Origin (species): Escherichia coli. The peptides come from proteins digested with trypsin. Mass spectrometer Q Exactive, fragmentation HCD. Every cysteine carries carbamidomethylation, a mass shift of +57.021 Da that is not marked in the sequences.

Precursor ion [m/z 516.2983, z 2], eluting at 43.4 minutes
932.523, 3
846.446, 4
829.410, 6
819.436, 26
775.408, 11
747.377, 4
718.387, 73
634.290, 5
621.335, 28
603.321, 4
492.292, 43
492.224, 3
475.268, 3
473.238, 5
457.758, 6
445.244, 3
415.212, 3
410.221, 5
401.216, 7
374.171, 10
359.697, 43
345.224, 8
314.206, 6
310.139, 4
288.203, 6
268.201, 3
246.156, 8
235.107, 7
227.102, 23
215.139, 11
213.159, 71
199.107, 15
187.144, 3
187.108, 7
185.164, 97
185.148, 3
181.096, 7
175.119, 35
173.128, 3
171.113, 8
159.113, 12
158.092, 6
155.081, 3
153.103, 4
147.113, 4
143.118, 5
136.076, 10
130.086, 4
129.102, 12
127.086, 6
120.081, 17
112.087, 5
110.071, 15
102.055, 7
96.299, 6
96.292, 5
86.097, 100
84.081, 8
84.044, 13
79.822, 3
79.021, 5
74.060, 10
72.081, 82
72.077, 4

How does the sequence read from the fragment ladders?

The precursor appears at m/z 516.2983 with charge 2+; its neutral mass is 1030.582 Da.

y ions read from the C-terminal end; the starting point is water plus a proton (19.018):
y1 175.119: +156.101 = R
y2 246.156: +71.037 = A
y3 345.224: +99.068 = V
y4 492.292: +147.068 = F
y5 621.335: +129.043 = E
y6 718.387: +97.052 = P
y7 819.436: +101.049 = T
y8 932.523: +113.087 = L/I
Gap between the last y ion and the whole peptide (MH+): 99.07 = V

Reading from the N-terminal end, the b series starts at a proton (1.007):
b2 213.159: +212.152 = a gap that fits L/I + V (order open)
b3 314.206: +101.047 = T

Matched peptide: VLTPEFVAR. Calculated mass: 1030.581 Da. These steps cannot tell L from I.

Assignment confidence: 99%
Ions assigned: 72.081: imm. V, 74.060: imm. T, 84.044: imm. E-H2O, 86.097: imm. L/I, 102.055: imm. E, 112.087: imm. R-NH3, 120.081: imm. F, 143.118: VA-CO internal, 158.092: y1-NH3+, 171.113: VA internal, 175.119: y1+, 181.096: TP-H2O internal, 185.164: a2+, 187.144: LT-CO internal, 199.107: TP internal, 213.159: b2+, 215.139: LT internal, 227.102: PE internal, 246.156: y2+, 314.206: b3+, 345.224: y3+, 359.697: y6++, 374.171: PEF internal, 401.216: y7-H2O++, 410.221: y7++, 457.758: y8-H2O++, 473.238: PEFV internal, 475.268: y4-NH3+, 492.292: y4+, 603.321: y5-H2O+, 621.335: y5+, 718.387: y6+, 819.436: y7+, 932.523: y8+